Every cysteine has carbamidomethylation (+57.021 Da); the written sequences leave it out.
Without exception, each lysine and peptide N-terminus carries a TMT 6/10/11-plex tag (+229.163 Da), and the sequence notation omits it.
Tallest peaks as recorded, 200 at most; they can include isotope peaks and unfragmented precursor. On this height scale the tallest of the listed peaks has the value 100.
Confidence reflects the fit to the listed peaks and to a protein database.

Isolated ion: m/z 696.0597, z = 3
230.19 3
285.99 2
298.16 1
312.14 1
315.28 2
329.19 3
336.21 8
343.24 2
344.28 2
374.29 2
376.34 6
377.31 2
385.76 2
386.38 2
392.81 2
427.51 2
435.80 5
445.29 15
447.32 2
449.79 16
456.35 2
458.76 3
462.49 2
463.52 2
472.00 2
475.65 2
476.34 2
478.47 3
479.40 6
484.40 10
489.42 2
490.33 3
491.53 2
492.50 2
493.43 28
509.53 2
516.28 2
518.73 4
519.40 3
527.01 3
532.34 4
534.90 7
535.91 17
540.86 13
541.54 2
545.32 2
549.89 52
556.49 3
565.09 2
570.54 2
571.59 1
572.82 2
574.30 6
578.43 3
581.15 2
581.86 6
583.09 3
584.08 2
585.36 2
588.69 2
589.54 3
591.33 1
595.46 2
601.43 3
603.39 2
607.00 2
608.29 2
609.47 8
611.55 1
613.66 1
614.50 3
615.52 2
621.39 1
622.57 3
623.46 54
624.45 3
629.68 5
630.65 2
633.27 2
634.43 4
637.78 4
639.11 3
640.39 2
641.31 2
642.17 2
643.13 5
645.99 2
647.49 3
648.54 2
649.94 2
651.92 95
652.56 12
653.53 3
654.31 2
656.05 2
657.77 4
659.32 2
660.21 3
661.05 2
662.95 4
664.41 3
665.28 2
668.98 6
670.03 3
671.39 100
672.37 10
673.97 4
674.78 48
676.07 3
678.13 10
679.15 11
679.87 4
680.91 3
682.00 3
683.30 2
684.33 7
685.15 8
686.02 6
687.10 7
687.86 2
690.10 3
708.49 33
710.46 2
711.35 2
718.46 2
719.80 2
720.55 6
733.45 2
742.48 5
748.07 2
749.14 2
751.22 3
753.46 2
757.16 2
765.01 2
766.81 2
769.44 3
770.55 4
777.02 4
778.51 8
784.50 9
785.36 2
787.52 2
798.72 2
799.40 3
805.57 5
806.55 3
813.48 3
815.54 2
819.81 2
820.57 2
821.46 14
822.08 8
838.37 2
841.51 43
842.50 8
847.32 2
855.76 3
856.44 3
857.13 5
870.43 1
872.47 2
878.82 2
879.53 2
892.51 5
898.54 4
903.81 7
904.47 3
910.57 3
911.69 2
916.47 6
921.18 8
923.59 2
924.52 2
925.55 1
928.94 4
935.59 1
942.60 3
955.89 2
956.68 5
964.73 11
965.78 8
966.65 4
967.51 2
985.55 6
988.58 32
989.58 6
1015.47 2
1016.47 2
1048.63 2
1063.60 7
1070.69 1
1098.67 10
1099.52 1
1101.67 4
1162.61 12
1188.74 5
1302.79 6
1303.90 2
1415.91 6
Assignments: 445.29 -> y5; 574.30 -> y6 +E; 671.39 -> y7 +P; 336.21 -> y7++; 784.50 -> y8 +L; 841.51 -> y9 +G; 988.58 -> y10 +F; 1101.67 -> y11 +L; 1188.74 -> y12 +S; 386.38 -> b1 +R; 770.55 -> b5; 898.54 -> b6 +Q; 449.79 -> b6++; 985.55 -> b7 +S; 493.43 -> b7++; 1098.67 -> b8 +L; 549.89 -> b8++; 623.46 -> b9++ +F; 1302.79 -> b10 +G; 651.92 -> b10++; 1415.91 -> b11 +L; 708.49 -> b11++; 821.46 -> b13++ +PE; 640.39 -> b4-NH3; 753.46 -> b5-NH3; 484.40 -> b7-H2O++; 540.86 -> b8-H2O++; 672.37 -> y7 isotope; 785.36 -> y8 isotope; 842.50 -> y9 isotope; 989.58 -> y10 isotope; 1099.52 -> b8 isotope; 1303.90 -> b10 isotope
First choice: RPSSLQSLFGLPEAAGAR
Conf.: 99%
Modified residues: only the fixed ones
Formula: C89[13C]4H153N26[15N]O27
Precursor error: +1.9 ppm
Bonds covered: 10 of 17
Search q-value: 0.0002
Protein match: Homeobox protein cut-like 1 (CUX1, P39880)
Location: 1452-1469
Species: Homo sapiens
Order not fixed by the main ion series: P2-L5, A14-R18

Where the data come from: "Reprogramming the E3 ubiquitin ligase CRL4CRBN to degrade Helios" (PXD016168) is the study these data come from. Taxonomy: Homo sapiens. Conditions of this sample: run type: fraction series; strain: Jurkat; material: cells; health: T-cell acute lymphoblastic leukemia cell line; time: 4 hours; tmt channels: vehicle (DMSO) x3, ALV1 1 µM, ALV2 1 µM; fraction: 23. Digestion: trypsin. These are CID spectra acquired on Orbitrap Fusion Lumos. Fragment m/z values are accurate only to about 0.5.